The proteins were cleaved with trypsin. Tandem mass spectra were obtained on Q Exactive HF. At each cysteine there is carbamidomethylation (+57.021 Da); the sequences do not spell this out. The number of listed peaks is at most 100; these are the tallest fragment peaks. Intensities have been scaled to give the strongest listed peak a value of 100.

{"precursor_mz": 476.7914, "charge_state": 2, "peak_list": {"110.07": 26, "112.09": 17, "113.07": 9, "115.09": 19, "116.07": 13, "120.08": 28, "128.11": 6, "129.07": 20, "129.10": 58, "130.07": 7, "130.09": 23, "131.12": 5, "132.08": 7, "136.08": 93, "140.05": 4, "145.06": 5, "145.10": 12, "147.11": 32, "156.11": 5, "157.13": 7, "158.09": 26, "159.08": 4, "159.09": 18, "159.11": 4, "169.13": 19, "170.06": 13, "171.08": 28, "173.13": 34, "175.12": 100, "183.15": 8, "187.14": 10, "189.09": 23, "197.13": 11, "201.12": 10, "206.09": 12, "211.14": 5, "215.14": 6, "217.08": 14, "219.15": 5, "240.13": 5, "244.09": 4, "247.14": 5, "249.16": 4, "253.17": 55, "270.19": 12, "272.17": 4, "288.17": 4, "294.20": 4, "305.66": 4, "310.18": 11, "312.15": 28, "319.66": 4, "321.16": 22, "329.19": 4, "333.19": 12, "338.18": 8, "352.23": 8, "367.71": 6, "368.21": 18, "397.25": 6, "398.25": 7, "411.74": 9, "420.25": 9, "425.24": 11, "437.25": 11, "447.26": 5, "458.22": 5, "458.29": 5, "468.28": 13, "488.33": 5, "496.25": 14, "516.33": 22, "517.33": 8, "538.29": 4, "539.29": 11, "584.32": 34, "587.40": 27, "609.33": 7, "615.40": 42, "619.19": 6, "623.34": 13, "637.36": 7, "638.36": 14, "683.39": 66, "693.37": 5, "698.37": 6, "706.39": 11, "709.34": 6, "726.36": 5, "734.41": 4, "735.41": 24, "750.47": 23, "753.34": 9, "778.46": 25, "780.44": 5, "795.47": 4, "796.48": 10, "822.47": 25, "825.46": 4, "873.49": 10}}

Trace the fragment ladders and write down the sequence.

Precursor m/z 476.7914 at 2+ works out to 951.568 Da neutral mass.

y ions in order from the C-terminus, measured from water plus a proton (19.018):
y1 175.12: +156.10 = R
y2 338.18: +163.06 = Y
y3 437.25: +99.07 = V
y4 584.32: +147.07 = F
y5 683.39: +99.07 = V
From the last y ion up to MH+: 269.19 = tentatively L/I + R, order unknown

In the b series, reading runs from the N-terminus and begins at a proton (1.007):
b2 270.19: +269.18 = tentatively L/I + R, order unknown
b4 516.33: +246.14 = tentatively F + V, order unknown
b5 615.40: +99.07 = V
b6 778.46: +163.06 = Y
From the last b ion to the whole peptide (MH+ - H2O): 156.10 = R

Putting the steps together: [269.18 Da]VFVYR. This is not a full sequence.

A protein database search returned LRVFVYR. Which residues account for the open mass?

269.18: LR, 269.185 by calculation
Whole peptide: calculated 951.565 Da, measured 951.568.

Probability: 0.99
Identified fragments:
112.09,immonium R-NH3
120.08,immonium F
136.08,immonium Y
158.09,y1-NH3
175.12,y1
219.15,int. VF-CO
247.14,int. VF
253.17,b2-NH3
270.19,b2
321.16,y2-NH3
338.18,y2
352.23,b3-NH3
411.74,y6-NH3++
420.25,y6++
437.25,y3
468.28,prec-NH3++
488.33,a4
516.33,b4
584.32,y4
587.40,a5
615.40,b5
683.39,y5
750.47,a6
778.46,b6
822.47,y6-NH3